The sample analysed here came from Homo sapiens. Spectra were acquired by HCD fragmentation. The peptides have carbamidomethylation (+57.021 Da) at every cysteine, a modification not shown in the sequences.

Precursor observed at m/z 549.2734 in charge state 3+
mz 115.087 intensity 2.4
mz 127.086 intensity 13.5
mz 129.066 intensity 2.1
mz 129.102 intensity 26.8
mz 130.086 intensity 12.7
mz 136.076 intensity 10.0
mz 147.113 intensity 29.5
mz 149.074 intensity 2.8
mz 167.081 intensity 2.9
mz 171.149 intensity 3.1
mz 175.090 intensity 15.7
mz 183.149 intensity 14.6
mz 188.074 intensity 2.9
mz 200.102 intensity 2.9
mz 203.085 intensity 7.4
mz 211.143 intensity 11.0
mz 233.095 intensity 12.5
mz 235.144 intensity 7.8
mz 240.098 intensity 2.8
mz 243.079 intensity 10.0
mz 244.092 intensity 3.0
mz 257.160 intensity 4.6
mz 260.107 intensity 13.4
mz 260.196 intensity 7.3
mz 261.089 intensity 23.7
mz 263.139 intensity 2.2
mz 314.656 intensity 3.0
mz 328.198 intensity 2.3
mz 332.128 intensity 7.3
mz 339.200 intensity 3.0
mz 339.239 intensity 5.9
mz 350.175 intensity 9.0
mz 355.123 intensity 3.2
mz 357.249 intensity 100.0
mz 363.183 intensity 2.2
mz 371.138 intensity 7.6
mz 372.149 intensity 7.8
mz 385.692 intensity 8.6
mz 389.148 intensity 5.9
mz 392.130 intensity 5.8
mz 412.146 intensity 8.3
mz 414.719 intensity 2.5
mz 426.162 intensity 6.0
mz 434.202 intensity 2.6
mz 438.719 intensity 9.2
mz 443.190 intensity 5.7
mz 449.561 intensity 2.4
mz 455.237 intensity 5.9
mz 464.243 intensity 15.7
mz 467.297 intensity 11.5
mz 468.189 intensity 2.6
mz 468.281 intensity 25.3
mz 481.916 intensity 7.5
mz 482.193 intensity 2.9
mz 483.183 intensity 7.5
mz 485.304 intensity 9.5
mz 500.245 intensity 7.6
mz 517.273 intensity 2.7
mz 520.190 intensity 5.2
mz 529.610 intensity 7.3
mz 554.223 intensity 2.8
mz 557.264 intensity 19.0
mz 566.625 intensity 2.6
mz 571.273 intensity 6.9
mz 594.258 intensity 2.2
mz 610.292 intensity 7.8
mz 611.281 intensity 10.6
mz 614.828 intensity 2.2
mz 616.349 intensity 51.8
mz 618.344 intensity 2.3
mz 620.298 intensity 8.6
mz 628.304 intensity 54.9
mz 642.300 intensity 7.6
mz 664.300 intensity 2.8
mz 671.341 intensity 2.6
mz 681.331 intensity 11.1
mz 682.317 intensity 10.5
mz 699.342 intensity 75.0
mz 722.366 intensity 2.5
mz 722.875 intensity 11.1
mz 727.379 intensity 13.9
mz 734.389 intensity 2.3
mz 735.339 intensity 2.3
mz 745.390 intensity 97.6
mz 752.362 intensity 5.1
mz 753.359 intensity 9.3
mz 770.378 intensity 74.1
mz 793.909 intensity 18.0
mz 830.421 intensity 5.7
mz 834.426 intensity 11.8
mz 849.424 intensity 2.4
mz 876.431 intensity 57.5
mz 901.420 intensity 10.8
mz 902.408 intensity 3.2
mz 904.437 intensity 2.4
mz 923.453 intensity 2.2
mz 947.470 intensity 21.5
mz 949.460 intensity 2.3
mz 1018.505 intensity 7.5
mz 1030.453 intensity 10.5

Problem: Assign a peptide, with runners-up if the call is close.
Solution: KQQDGAAAMEMQPLK
How sure: 99%

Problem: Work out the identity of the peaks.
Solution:
- GA internal, 129.066
- y1-H2O, 129.102
- y1-NH3, 130.086
- y1, 147.113
- AM-CO internal, 175.090
- PL-CO internal, 183.149
- GAA internal, 200.102
- AM internal, 203.085
- PL internal, 211.143
- ME-CO internal, 233.095
- ME-H2O internal, 243.079
- QD internal, 244.092
- b2, 257.160
- MQ internal, 260.107
- y2, 260.196
- ME internal, 261.089
- b6(2+), 314.656
- AME internal, 332.128
- QPL internal, 339.200
- y3-H2O, 339.239
- b7(2+), 350.175
- y3, 357.249
- EMQ-H2O internal, 371.138
- QQD internal, 372.149
- b8(2+), 385.692
- EMQ internal, 389.148
- MEM internal, 392.130
- y7(2+), 438.719
- y4-H2O, 467.297
- y4-NH3, 468.281
- y4, 485.304
- b4, 500.245
- MEMQ internal, 520.190
- b5, 557.264
- b6-H2O, 610.292
- b6-NH3, 611.281
- y5, 616.349
- b6, 628.304
- a7, 671.341
- b7-H2O, 681.331
- b7-NH3, 682.317
- b7, 699.342
- y6-H2O, 727.379
- y6, 745.390
- b8-H2O, 752.362
- b8, 770.378
- y7, 876.431
- b9, 901.420
- y8, 947.470
- y9, 1018.505
- b10, 1030.453

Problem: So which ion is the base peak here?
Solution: m/z 357.249 = y3; the last 3 residues (PLK), charge 1+.

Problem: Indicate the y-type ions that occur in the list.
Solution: y1, y2, y3, y4, y5, y6, y7, y8 and y9.